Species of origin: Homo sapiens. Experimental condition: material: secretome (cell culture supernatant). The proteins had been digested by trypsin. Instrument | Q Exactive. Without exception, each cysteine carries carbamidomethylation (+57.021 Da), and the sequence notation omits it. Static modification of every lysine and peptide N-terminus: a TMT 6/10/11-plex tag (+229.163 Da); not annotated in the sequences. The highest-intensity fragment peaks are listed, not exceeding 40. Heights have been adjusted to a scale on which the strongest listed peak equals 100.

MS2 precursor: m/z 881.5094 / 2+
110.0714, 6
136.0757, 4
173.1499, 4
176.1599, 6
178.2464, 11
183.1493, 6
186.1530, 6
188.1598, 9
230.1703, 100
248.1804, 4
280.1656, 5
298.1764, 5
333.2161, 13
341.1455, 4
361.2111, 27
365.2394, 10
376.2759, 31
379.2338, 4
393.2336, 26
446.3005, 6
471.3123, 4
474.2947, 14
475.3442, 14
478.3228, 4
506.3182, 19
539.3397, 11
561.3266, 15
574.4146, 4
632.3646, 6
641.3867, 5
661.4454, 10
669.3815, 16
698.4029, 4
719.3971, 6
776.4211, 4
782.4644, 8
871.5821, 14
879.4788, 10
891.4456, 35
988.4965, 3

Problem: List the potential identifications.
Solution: MLSASGDPISVVK
Confidence: 0.99

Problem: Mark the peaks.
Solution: 230.17 = whole tag; 280.17 = PIS-18 internal; 298.18 = PIS internal; 333.22 = a1; 361.21 = b1; 376.28 = y1; 446.30 = a2; 474.29 = b2; 475.34 = y2; 561.33 = b3; 574.41 = y3; 632.36 = b4; 661.45 = y4; 719.40 = b5; 776.42 = b6; 871.58 = y6; 891.45 = b7; 988.50 = b8